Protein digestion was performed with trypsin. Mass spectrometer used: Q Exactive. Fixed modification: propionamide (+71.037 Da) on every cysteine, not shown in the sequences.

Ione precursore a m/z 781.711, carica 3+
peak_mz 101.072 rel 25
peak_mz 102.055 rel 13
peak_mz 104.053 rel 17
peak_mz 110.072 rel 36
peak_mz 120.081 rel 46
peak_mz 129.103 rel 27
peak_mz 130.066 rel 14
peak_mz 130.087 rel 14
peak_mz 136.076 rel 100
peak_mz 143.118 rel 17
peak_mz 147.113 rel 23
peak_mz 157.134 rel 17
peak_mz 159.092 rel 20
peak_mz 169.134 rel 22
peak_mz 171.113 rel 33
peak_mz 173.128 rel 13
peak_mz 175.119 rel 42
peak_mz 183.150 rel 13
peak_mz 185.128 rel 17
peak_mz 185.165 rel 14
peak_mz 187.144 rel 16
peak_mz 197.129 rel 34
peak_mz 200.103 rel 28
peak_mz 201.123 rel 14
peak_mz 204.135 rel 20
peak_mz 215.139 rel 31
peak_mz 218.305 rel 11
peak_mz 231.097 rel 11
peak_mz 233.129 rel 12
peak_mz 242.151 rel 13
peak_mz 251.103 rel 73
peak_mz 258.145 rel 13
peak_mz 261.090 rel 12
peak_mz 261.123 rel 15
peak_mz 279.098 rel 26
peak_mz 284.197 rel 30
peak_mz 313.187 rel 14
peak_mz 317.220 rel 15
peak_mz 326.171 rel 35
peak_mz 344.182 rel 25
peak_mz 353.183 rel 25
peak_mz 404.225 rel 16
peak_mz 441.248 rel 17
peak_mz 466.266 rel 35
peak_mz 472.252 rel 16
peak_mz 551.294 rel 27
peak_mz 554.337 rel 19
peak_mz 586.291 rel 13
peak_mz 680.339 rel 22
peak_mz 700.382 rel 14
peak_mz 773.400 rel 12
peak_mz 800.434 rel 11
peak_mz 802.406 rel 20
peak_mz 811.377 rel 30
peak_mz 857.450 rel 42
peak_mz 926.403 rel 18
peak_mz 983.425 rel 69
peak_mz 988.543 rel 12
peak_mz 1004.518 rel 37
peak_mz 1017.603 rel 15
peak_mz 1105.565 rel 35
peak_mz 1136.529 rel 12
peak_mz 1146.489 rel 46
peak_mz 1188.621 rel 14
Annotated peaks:
101.072 imm Q
102.055 imm E
104.053 imm M
120.081 imm F
136.076 imm Y
143.118 a2
171.113 b2
175.119 y1
284.197 b3
404.225 y4
551.294 y5
680.339 y6
802.406 b9
811.377 y7
926.403 y8
983.425 y9
1146.489 y10
Shortlist:
* VAIVGAM[Oxidation]SGPVAQYGDMEFTGAR (prob. 0.99)
Mods: oxidation on M7 | Calculated monoisotopic mass: 2342.1035 Da | Intensity explained: 37% | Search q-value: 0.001 | Residues the ladder does not order: V1-A2, V4-G9, P10-Q13, T20-A22